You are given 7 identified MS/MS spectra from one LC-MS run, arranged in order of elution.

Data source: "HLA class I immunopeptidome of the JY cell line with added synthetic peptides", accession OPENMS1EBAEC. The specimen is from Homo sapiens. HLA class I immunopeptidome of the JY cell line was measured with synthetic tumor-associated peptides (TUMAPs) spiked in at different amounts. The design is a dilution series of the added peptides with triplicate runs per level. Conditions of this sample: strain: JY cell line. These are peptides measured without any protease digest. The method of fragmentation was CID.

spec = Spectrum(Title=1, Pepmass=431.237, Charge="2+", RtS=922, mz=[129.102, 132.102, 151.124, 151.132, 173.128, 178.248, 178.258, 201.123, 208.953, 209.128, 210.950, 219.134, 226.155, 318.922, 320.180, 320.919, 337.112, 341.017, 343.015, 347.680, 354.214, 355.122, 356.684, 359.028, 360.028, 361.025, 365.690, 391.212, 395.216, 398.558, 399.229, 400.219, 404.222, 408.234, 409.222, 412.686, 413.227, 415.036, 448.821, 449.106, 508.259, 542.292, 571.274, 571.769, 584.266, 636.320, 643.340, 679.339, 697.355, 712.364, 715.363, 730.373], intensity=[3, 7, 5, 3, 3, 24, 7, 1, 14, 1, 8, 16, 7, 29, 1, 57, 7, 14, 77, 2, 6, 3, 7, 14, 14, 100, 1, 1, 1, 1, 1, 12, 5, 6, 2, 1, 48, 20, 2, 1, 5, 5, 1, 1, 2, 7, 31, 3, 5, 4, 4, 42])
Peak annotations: 132.102 is y1 +L, 219.134 is y2 +S, 320.180 is y3 +T, 508.259 is y5 +ST, 636.320 is y6 +Q, 226.155 is b2 +KP, 354.214 is b3 +Q, 542.292 is b5 +ST, 643.340 is b6 +T, 730.373 is b7 +S, 365.690 is b7++, 201.123 is y2-H2O, 715.363 is y7-H2O, 209.128 is b2-NH3, 712.364 is b7-H2O, 356.684 is b7-H2O++
Top hit: KPQSTTSL
Posterior probability: 99%
PTMs: none; Calculated mass: 860.4603 Da; From protein: Probable ribonuclease ZC3H12C (ZC3H12C, Q9C0D7); Taxon: Homo sapiens; Order not shown by the fragments: K1-P2, S4-T5

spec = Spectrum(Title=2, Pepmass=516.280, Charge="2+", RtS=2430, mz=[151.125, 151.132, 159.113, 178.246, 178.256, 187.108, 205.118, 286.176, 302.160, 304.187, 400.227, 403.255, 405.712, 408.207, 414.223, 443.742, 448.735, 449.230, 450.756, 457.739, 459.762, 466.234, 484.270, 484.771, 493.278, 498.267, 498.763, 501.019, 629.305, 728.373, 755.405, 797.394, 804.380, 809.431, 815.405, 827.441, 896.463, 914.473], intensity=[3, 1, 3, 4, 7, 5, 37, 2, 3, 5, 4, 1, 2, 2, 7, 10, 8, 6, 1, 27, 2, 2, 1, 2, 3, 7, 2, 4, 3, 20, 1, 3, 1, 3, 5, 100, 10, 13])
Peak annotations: 205.118 is y2 +SV, 304.187 is y3 +V, 403.255 is y4 +V, 755.405 is y7 +HSQ, 629.305 is b5, 728.373 is b6 +V, 827.441 is b7 +V, 414.223 is b7++, 914.473 is b8 +S, 457.739 is b8++, 187.108 is y2-H2O, 286.176 is y3-H2O, 809.431 is b7-H2O, 405.712 is b7-NH3++, 896.463 is b8-H2O, 448.735 is b8-H2O++, 449.230 is b8-NH3++
Top hit: YLHSQVVSV
Posterior probability: 99%
PTMs: none; Calculated mass: 1030.5447 Da; From protein: Antigen peptide transporter 2 (TAP2, Q03519); Taxon: Homo sapiens; Order not shown by the fragments: Y1-L2, H3-Q5

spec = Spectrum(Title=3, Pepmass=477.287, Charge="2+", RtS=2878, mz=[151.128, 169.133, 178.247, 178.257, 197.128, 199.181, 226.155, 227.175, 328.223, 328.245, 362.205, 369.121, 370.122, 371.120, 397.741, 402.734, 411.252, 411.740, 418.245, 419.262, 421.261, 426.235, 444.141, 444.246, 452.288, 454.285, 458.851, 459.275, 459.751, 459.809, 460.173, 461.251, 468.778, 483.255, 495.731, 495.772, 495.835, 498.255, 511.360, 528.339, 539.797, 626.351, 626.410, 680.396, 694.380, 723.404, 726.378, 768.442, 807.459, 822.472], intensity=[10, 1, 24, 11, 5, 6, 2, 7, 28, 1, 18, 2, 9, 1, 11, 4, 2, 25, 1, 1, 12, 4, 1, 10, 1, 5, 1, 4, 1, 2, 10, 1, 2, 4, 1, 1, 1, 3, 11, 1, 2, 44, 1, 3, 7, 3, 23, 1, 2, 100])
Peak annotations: 328.223 is y3 +PVI, 528.339 is y5 +SL, 226.155 is b2 +KP, 426.235 is b4 +AE, 626.351 is b6 +SL, 723.404 is b7 +P, 362.205 is b7++, 822.472 is b8 +V, 411.740 is b8++, 807.459 is y8-H2O, 402.734 is b8-H2O++, 468.778 is precursor-NH3++, 169.133 is int PV-CO, 197.128 is int PV, 498.255 is int PAESL
Top hit: KPAESLPVI
Posterior probability: 99%
PTMs: none; Calculated mass: 952.5593 Da; From protein: Sphingosine-1-phosphate phosphatase 2 (SGPP2, Q8IWX5); Taxon: Homo sapiens; Order not shown by the fragments: K1-P2, A3-E4, S5-L6

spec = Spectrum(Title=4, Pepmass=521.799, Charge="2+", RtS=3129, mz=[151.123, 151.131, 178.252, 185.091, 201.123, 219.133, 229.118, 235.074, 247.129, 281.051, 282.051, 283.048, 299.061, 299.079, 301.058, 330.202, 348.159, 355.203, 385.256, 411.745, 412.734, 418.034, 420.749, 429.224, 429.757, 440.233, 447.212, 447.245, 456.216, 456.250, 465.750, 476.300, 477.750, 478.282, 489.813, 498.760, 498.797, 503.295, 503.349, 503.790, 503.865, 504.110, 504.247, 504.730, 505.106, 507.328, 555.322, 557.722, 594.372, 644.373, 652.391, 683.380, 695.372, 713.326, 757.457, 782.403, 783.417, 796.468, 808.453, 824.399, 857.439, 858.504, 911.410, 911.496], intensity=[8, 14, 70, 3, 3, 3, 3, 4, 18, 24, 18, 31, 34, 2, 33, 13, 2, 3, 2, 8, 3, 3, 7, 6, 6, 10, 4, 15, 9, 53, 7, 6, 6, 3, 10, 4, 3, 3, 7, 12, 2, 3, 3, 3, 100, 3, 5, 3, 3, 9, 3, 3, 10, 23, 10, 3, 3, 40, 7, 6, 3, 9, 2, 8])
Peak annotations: 247.129 is y2 +DL, 644.373 is y5 +RQL, 757.457 is y6 +L, 858.504 is y7 +T, 429.757 is y7++, 478.282 is y8++ +P, 185.091 is b2 +SP, 555.322 is b5 +TLR, 683.380 is b6 +Q, 796.468 is b7 +L, 911.496 is b8 +D, 456.250 is b8++, 229.118 is y2-H2O, 420.749 is y7-H2O++, 447.245 is b8-H2O++
Top hit: SPTLRQLDL
Posterior probability: 99%
PTMs: none; Calculated mass: 1041.5819 Da; From protein: NACHT, LRR and PYD domains-containing protein 11 (NLRP11, P59045); Taxon: Homo sapiens; Order not shown by the fragments: none

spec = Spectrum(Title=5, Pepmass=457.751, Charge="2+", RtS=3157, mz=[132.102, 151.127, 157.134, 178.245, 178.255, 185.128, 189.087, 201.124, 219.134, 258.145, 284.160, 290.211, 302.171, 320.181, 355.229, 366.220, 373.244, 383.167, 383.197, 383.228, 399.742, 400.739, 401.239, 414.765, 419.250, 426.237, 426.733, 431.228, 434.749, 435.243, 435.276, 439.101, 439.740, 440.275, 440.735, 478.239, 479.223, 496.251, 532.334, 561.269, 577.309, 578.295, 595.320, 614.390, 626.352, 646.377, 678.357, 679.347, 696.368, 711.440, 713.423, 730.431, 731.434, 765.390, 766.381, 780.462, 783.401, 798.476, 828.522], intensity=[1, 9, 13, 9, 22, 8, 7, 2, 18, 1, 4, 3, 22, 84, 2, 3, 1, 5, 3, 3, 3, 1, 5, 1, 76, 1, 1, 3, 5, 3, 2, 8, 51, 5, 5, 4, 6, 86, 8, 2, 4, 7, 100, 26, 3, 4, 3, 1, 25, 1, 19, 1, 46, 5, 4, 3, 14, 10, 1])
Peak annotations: 132.102 is y1 +L, 219.134 is y2 +S, 320.181 is y3 +T, 419.250 is y4 +V, 532.334 is y5 +I, 646.377 is y7 +GG, 383.167 is b5, 496.251 is b6 +I, 595.320 is b7 +V, 696.368 is b8 +T, 783.401 is b9 +S, 201.124 is y2-H2O, 302.171 is y3-H2O, 401.239 is y4-H2O, 478.239 is b6-H2O, 479.223 is b6-NH3, 577.309 is b7-H2O, 578.295 is b7-NH3, 678.357 is b8-H2O, 679.347 is b8-NH3, 765.390 is b9-H2O, 189.087 is int TS
Top hit: GPNGGIVTSL
Posterior probability: 99%
PTMs: none; Calculated mass: 913.4869 Da; From protein: GPN-loop GTPase 1 (GPN1, Q9HCN4); Taxon: Homo sapiens; Order not shown by the fragments: G1-N3

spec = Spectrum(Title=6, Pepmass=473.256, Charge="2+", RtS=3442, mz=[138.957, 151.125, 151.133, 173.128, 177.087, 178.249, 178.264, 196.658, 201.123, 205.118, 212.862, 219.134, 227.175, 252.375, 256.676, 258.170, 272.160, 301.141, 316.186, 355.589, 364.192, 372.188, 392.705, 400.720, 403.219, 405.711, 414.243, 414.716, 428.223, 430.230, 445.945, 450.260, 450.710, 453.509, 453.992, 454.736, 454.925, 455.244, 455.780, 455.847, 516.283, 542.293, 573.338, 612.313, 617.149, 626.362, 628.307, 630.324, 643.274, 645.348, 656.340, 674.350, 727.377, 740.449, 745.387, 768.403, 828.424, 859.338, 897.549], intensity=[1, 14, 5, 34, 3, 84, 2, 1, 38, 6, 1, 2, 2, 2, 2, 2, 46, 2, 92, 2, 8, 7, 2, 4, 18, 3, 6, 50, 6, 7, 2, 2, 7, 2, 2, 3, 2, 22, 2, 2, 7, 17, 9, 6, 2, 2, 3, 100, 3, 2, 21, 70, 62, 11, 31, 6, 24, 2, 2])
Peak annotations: 219.134 is y2 +TV, 316.186 is y3 +P, 430.230 is y4 +N, 674.350 is y6 +PF, 745.387 is y7 +A, 201.123 is b2 +TV, 272.160 is b3 +A, 516.283 is b5 +PF, 630.324 is b6 +N, 727.377 is b7 +P, 828.424 is b8 +T, 656.340 is y6-H2O, 612.313 is b6-H2O, 173.128 is a2
Top hit: TVAPFNPTV
Posterior probability: 99%
PTMs: none; Calculated mass: 944.4967 Da; From protein: S100P-binding protein (S100PBP, Q96BU1); Taxon: Homo sapiens; Order not shown by the fragments: T1-V2, P4-F5

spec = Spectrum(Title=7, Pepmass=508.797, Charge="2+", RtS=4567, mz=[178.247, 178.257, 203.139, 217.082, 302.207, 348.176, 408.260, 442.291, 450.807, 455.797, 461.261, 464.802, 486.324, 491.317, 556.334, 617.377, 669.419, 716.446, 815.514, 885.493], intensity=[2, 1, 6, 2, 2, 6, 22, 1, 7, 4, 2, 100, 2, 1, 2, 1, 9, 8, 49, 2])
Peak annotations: 348.176 is y3 +SEI, 461.261 is y4 +I, 556.334 is b5, 669.419 is b6 +I, 885.493 is b8 +SE
Top hit: IVTEIISEI
Posterior probability: 90%
PTMs: none; Calculated mass: 1015.5801 Da; From protein: Condensin complex subunit 3 (NCAPG, Q9BPX3); Taxon: Homo sapiens; Order not shown by the fragments: I1-I5, S7-E8
Looks chimeric with: RLLSFVVLA, charge 2, m/z 509.33; its peaks: 203.139 is y2, 302.207 is y3, 617.377 is b5, 716.446 is b6, 815.514 is b7